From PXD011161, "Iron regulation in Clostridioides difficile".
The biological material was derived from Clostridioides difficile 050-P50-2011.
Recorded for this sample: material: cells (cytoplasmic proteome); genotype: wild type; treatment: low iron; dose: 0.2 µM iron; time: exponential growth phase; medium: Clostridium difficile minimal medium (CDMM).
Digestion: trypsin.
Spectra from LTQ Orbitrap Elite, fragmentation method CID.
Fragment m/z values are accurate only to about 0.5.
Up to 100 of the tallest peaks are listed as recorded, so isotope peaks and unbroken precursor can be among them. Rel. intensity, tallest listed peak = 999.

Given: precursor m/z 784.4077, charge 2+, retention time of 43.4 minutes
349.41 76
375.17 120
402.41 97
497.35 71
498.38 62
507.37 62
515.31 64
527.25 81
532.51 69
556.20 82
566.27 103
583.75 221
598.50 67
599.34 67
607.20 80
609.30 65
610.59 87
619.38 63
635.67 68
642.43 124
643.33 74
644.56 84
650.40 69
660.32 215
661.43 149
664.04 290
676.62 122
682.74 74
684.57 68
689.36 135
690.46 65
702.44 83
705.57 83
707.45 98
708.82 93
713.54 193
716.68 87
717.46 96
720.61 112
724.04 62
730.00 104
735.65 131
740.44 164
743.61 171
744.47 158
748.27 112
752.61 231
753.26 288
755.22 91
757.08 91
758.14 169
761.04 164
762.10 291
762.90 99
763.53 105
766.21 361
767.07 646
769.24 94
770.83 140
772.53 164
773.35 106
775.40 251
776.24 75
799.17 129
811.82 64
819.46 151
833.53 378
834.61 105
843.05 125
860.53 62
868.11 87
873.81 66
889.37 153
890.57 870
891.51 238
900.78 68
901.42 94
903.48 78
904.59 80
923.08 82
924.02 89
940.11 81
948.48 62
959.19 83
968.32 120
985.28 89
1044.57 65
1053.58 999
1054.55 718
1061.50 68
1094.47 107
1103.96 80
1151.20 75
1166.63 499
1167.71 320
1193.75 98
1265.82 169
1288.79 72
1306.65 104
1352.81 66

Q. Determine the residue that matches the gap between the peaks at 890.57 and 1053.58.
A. Taking the difference yields 163.01, in agreement with tyrosine (Y), residue mass 163.06.

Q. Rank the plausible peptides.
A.
1. TNSVIYGGSNTVISR, probability 0.99

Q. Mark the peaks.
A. 375.17 [y3]; 689.36 [y6]; 833.53 [y8]; 890.57 [y9]; 1053.58 [y10]; 1166.63 [y11]; 1265.82 [y12]; 1352.81 [y13]; 402.41 [b4]; 515.31 [b5]; 1193.75 [b12]; 1306.65 [b13]; 497.35 [b5-18]; 660.32 [b6-18]; 717.46 [b7-18]; 1288.79 [b13-18]; 650.40 [a6]; 707.45 [a7]; 690.46 [y6 13C]; 834.61 [y8 13C]; 891.51 [y9 13C]; 1054.55 [y10 13C]; 1167.71 [y11 13C]

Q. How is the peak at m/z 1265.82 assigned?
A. m/z 1265.82 is due to y12, that is, the last 12 residues (VIYGGSNTVISR), charge 1+.

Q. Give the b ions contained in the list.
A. b4, b5, b12 and b13.

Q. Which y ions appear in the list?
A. y3, y6, y8, y9, y10, y11, y12 and y13.